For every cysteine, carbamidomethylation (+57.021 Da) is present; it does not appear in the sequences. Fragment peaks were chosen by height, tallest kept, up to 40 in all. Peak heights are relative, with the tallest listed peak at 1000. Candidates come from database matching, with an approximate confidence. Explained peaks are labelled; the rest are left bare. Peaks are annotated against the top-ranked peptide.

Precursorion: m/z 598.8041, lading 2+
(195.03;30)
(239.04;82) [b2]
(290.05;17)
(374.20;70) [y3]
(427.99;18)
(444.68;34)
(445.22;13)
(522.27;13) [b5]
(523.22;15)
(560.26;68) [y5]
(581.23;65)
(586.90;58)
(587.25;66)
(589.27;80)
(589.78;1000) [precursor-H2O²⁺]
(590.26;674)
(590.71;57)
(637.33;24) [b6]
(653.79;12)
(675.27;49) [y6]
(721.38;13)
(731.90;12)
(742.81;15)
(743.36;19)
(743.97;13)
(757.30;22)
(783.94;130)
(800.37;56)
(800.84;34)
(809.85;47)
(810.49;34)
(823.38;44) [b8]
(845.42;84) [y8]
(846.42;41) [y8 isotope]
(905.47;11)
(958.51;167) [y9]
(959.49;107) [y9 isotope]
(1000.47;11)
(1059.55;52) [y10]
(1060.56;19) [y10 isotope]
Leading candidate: HTLGLDADQAR (firm, 99%)
PTMs: none; Molecular formula: C49H81N17O18; Mass error: -0.8 ppm; Observed mass: 1195.594 Da; Order not fixed by the main ion series: G4-L5, A7-D8, Q9-R11

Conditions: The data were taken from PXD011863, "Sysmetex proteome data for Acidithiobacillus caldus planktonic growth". Taxon: Acidithiobacillus caldus. Sample details: material: planktonic cells. Digestion of the proteins employed trypsin. The instrument in this experiment was LTQ Orbitrap Elite. Fragment tolerance: 0.5 m/z.